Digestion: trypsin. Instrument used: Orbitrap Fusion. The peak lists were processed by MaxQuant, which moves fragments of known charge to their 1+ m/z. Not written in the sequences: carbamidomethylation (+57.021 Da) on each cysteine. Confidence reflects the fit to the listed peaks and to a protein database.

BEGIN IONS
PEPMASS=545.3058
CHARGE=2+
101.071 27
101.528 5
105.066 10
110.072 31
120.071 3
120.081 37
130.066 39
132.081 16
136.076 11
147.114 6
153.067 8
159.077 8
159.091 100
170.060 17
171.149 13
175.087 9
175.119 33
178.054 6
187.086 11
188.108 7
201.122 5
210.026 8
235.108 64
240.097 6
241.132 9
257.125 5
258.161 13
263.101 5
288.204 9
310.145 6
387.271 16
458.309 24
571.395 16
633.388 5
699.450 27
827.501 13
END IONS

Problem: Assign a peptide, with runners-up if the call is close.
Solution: DFQQLAVIR
Match confidence: confident, 99%
Other candidates: -

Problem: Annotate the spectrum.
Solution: 175.119 (y1); 288.204 (y2); 387.271 (y3); 458.309 (y4); 571.395 (y5); 699.450 (y6); 827.501 (y7); 263.101 (b2); 235.108 (a2); 101.071 (Q immonium); 120.081 (F immonium)

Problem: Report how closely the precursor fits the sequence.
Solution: The calculated m/z comes out at 545.3062, for an error of -0.7 ppm.

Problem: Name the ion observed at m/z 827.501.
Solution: The peak at m/z 827.501 is y7: the last 7 residues (QQLAVIR), charge 1+.

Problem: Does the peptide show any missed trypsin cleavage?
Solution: No, none.

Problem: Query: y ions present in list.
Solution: y1, y2, y3, y4, y5, y6 and y7.